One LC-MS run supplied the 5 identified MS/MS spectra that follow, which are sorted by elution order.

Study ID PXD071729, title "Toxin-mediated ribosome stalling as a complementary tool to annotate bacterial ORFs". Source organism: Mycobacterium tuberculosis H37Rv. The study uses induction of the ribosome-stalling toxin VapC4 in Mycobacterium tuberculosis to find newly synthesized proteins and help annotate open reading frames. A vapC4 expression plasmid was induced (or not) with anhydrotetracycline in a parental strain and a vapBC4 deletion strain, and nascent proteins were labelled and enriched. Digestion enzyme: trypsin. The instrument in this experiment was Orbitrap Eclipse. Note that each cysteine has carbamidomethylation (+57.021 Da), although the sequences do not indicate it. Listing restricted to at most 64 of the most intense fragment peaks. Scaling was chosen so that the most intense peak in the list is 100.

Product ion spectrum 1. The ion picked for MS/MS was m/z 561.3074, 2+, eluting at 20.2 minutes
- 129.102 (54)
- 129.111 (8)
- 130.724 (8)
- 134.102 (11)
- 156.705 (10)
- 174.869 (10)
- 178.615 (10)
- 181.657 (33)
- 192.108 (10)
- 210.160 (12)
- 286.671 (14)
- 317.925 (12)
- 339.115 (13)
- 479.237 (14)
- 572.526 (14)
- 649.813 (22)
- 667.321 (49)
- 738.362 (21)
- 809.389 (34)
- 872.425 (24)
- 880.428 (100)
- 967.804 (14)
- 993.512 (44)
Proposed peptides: {"KLAAAPEHER": "almost certain, 99%"}
Theoretical neutral mass: 1120.5989 Da
Intensity explained: 46%
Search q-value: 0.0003
Peak annotations:
- 129.102 (54) <?>
- 129.111 (8) <?>
- 130.724 (8) <?>
- 134.102 (11) <?>
- 156.705 (10) <?>
- 174.869 (10) <?>
- 178.615 (10) <?>
- 181.657 (33) <?>
- 192.108 (10) <?>
- 210.160 (12) <?>
- 286.671 (14) <?>
- 317.925 (12) <?>
- 339.115 (13) <?>
- 479.237 (14) <?>
- 572.526 (14) <?>
- 649.813 (22) <?>
- 667.321 (49) <y5>
- 738.362 (21) <y6>
- 809.389 (34) <y7>
- 872.425 (24) <?>
- 880.428 (100) <y8>
- 967.804 (14) <?>
- 993.512 (44) <y9>

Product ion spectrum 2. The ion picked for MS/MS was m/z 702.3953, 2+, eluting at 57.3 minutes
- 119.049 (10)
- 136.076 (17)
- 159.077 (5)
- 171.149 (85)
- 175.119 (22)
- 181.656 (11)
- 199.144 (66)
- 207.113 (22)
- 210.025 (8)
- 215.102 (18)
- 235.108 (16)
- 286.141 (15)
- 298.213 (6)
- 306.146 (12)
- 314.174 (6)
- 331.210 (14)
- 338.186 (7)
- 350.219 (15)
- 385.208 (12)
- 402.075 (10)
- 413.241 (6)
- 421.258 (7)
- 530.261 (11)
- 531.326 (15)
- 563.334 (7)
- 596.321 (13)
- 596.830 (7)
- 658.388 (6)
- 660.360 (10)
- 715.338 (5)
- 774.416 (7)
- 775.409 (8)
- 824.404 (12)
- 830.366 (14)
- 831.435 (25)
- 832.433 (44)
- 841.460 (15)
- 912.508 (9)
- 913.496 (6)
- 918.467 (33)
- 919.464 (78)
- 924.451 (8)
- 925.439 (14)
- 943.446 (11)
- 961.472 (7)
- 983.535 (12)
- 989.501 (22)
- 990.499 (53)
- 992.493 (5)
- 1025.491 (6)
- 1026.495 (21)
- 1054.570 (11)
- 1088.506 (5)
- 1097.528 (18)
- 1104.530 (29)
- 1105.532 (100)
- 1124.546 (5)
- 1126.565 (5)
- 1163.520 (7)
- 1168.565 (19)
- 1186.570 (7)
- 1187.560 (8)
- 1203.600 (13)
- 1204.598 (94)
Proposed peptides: {"VIHAAAPCPVQIK": "highly likely, 90%"}
Theoretical neutral mass: 1402.7755 Da
Intensity explained: 8%
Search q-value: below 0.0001
Peak annotations:
- 119.049 (10) <?>
- 136.076 (17) <?>
- 159.077 (5) <?>
- 171.149 (85) <?>
- 175.119 (22) <?>
- 181.656 (11) <?>
- 199.144 (66) <?>
- 207.113 (22) <?>
- 210.025 (8) <?>
- 215.102 (18) <?>
- 235.108 (16) <?>
- 286.141 (15) <?>
- 298.213 (6) <?>
- 306.146 (12) <?>
- 314.174 (6) <?>
- 331.210 (14) <?>
- 338.186 (7) <?>
- 350.219 (15) <b3>
- 385.208 (12) <?>
- 402.075 (10) <?>
- 413.241 (6) <?>
- 421.258 (7) <b4>
- 530.261 (11) <?>
- 531.326 (15) <?>
- 563.334 (7) <b6>
- 596.321 (13) <y11++>
- 596.830 (7) <?>
- 658.388 (6) <?>
- 660.360 (10) <?>
- 715.338 (5) <?>
- 774.416 (7) <?>
- 775.409 (8) <?>
- 824.404 (12) <?>
- 830.366 (14) <?>
- 831.435 (25) <?>
- 832.433 (44) <?>
- 841.460 (15) <y7>
- 912.508 (9) <y8>
- 913.496 (6) <?>
- 918.467 (33) <?>
- 919.464 (78) <?>
- 924.451 (8) <?>
- 925.439 (14) <?>
- 943.446 (11) <?>
- 961.472 (7) <?>
- 983.535 (12) <y9>
- 989.501 (22) <?>
- 990.499 (53) <?>
- 992.493 (5) <?>
- 1025.491 (6) <?>
- 1026.495 (21) <?>
- 1054.570 (11) <y10>
- 1088.506 (5) <?>
- 1097.528 (18) <?>
- 1104.530 (29) <?>
- 1105.532 (100) <?>
- 1124.546 (5) <?>
- 1126.565 (5) <b11-H2O>
- 1163.520 (7) <?>
- 1168.565 (19) <?>
- 1186.570 (7) <?>
- 1187.560 (8) <?>
- 1203.600 (13) <?>
- 1204.598 (94) <?>
Another precursor seems to contribute: VVVDASGNESIGVR, 2+, precursor 701.37. Ions: y1 175.119, b2 199.144, b3 298.213, y3 331.210, b4 413.241, y5 531.326, y7 774.416, y8 831.435, y9 918.467, y10 989.501, y11 1104.530, y12 1203.600

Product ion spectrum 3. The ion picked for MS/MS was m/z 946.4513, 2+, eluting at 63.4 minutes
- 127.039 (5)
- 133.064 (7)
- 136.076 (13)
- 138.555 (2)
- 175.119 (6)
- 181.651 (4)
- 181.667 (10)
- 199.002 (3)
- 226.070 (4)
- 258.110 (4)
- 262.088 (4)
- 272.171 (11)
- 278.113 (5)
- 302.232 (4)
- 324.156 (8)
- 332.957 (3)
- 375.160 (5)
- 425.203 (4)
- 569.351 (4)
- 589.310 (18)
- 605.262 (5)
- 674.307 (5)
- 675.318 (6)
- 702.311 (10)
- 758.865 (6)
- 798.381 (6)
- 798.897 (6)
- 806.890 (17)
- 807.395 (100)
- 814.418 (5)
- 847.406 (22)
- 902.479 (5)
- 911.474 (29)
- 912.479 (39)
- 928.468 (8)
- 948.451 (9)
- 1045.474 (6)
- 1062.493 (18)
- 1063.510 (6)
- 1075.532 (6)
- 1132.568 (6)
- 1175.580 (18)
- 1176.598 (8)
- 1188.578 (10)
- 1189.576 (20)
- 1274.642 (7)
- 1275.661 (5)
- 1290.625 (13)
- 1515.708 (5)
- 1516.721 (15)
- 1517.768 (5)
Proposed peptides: {"AGEVNM[+15.9949]VINTPYGNSGPR": "highly likely, 90%"}
Theoretical neutral mass: 1890.8894 Da
Intensity explained: 21%
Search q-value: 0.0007
Peak annotations:
- 127.039 (5) <?>
- 133.064 (7) <?>
- 136.076 (13) <Imm-Y>
- 138.555 (2) <?>
- 175.119 (6) <y1>
- 181.651 (4) <?>
- 181.667 (10) <?>
- 199.002 (3) <?>
- 226.070 (4) <?>
- 258.110 (4) <b3>
- 262.088 (4) <?>
- 272.171 (11) <y2>
- 278.113 (5) <?>
- 302.232 (4) <?>
- 324.156 (8) <?>
- 332.957 (3) <?>
- 375.160 (5) <?>
- 425.203 (4) <?>
- 569.351 (4) <?>
- 589.310 (18) <?>
- 605.262 (5) <?>
- 674.307 (5) <?>
- 675.318 (6) <?>
- 702.311 (10) <?>
- 758.865 (6) <?>
- 798.381 (6) <?>
- 798.897 (6) <?>
- 806.890 (17) <?>
- 807.395 (100) <?>
- 814.418 (5) <?>
- 847.406 (22) <y8>
- 902.479 (5) <?>
- 911.474 (29) <?>
- 912.479 (39) <?>
- 928.468 (8) <?>
- 948.451 (9) <y9>
- 1045.474 (6) <y10-NH3>
- 1062.493 (18) <y10>
- 1063.510 (6) <?>
- 1075.532 (6) <?>
- 1132.568 (6) <?>
- 1175.580 (18) <y11>
- 1176.598 (8) <?>
- 1188.578 (10) <?>
- 1189.576 (20) <?>
- 1274.642 (7) <y12>
- 1275.661 (5) <?>
- 1290.625 (13) <?>
- 1515.708 (5) <?>
- 1516.721 (15) <?>
- 1517.768 (5) <?>

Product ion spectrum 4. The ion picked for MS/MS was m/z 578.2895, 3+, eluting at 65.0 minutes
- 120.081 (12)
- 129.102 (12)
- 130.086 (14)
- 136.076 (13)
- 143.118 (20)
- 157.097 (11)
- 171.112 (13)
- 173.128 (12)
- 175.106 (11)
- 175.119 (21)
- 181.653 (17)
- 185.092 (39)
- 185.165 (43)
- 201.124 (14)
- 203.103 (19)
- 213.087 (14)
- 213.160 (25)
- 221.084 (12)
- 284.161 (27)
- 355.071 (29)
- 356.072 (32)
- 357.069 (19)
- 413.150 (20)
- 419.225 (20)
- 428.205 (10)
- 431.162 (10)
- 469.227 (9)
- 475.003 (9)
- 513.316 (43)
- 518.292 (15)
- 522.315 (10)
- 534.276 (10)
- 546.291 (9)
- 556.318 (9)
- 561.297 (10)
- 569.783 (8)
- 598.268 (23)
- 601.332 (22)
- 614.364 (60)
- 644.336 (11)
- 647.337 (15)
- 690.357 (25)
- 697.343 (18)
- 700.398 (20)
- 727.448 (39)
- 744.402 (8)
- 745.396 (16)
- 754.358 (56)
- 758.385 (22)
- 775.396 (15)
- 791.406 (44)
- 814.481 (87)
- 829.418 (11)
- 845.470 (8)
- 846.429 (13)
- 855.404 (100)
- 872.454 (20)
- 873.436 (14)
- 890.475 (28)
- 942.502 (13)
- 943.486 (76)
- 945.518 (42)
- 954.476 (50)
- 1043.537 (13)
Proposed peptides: {"AVIGETGCVAQEVSQGK": "highly likely, 90%"}
Theoretical neutral mass: 1731.8461 Da
Intensity explained: 10%
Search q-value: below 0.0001
Peak annotations:
- 120.081 (12) <?>
- 129.102 (12) <y1-H2O>
- 130.086 (14) <y1-NH3>
- 136.076 (13) <?>
- 143.118 (20) <a2>
- 157.097 (11) <?>
- 171.112 (13) <b2>
- 173.128 (12) <?>
- 175.106 (11) <?>
- 175.119 (21) <?>
- 181.653 (17) <?>
- 185.092 (39) <?>
- 185.165 (43) <?>
- 201.124 (14) <?>
- 203.103 (19) <?>
- 213.087 (14) <?>
- 213.160 (25) <?>
- 221.084 (12) <?>
- 284.161 (27) <?>
- 355.071 (29) <?>
- 356.072 (32) <?>
- 357.069 (19) <?>
- 413.150 (20) <?>
- 419.225 (20) <y4>
- 428.205 (10) <?>
- 431.162 (10) <?>
- 469.227 (9) <?>
- 475.003 (9) <?>
- 513.316 (43) <?>
- 518.292 (15) <y5>
- 522.315 (10) <?>
- 534.276 (10) <?>
- 546.291 (9) <?>
- 556.318 (9) <?>
- 561.297 (10) <?>
- 569.783 (8) <?>
- 598.268 (23) <?>
- 601.332 (22) <?>
- 614.364 (60) <?>
- 644.336 (11) <?>
- 647.337 (15) <y6>
- 690.357 (25) <?>
- 697.343 (18) <?>
- 700.398 (20) <?>
- 727.448 (39) <?>
- 744.402 (8) <?>
- 745.396 (16) <?>
- 754.358 (56) <?>
- 758.385 (22) <?>
- 775.396 (15) <y7>
- 791.406 (44) <?>
- 814.481 (87) <?>
- 829.418 (11) <y8-NH3>
- 845.470 (8) <?>
- 846.429 (13) <y8>
- 855.404 (100) <?>
- 872.454 (20) <?>
- 873.436 (14) <?>
- 890.475 (28) <?>
- 942.502 (13) <?>
- 943.486 (76) <?>
- 945.518 (42) <?>
- 954.476 (50) <?>
- 1043.537 (13) <?>

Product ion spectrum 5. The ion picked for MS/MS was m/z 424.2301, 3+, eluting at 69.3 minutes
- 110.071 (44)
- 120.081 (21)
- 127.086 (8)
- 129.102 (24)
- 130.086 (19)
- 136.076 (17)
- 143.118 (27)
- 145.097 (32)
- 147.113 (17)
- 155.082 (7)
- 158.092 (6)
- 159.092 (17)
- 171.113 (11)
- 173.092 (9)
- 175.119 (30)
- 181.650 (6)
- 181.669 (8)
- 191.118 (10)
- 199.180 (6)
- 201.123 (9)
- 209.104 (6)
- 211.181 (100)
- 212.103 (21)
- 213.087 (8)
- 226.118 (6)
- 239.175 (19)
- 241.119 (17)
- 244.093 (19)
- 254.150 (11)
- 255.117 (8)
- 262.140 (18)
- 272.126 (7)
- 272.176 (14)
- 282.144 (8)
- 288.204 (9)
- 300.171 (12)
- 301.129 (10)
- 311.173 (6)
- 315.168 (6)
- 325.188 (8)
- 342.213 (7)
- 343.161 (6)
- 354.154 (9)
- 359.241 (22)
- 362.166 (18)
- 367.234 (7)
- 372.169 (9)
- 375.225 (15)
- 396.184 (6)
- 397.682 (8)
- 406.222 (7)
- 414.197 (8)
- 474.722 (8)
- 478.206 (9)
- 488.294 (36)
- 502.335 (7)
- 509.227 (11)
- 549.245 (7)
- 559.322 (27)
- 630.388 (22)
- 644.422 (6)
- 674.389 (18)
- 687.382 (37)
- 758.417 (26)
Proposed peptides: {"AVAGDVAGAAEALR": "almost certain, 99%"}
Theoretical neutral mass: 1269.6677 Da
Intensity explained: 25%
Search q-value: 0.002
Peak annotations:
- 110.071 (44) <?>
- 120.081 (21) <?>
- 127.086 (8) <?>
- 129.102 (24) <?>
- 130.086 (19) <?>
- 136.076 (17) <?>
- 143.118 (27) <a2>
- 145.097 (32) <?>
- 147.113 (17) <?>
- 155.082 (7) <?>
- 158.092 (6) <y1-NH3>
- 159.092 (17) <?>
- 171.113 (11) <b2>
- 173.092 (9) <?>
- 175.119 (30) <y1>
- 181.650 (6) <?>
- 181.669 (8) <?>
- 191.118 (10) <?>
- 199.180 (6) <?>
- 201.123 (9) <?>
- 209.104 (6) <?>
- 211.181 (100) <?>
- 212.103 (21) <?>
- 213.087 (8) <?>
- 226.118 (6) <?>
- 239.175 (19) <?>
- 241.119 (17) <?>
- 244.093 (19) <internal-AGD>
- 254.150 (11) <?>
- 255.117 (8) <?>
- 262.140 (18) <?>
- 272.126 (7) <internal-GDV>
- 272.176 (14) <?>
- 282.144 (8) <?>
- 288.204 (9) <y2>
- 300.171 (12) <?>
- 301.129 (10) <?>
- 311.173 (6) <?>
- 315.168 (6) <?>
- 325.188 (8) <?>
- 342.213 (7) <y3-NH3>
- 343.161 (6) <internal-VAGD>
- 354.154 (9) <?>
- 359.241 (22) <y3>
- 362.166 (18) <?>
- 367.234 (7) <?>
- 372.169 (9) <?>
- 375.225 (15) <?>
- 396.184 (6) <b5-H2O>
- 397.682 (8) <?>
- 406.222 (7) <?>
- 414.197 (8) <b5>
- 474.722 (8) <?>
- 478.206 (9) <?>
- 488.294 (36) <?>
- 502.335 (7) <?>
- 509.227 (11) <?>
- 549.245 (7) <?>
- 559.322 (27) <y5>
- 630.388 (22) <?>
- 644.422 (6) <?>
- 674.389 (18) <?>
- 687.382 (37) <y7>
- 758.417 (26) <y8>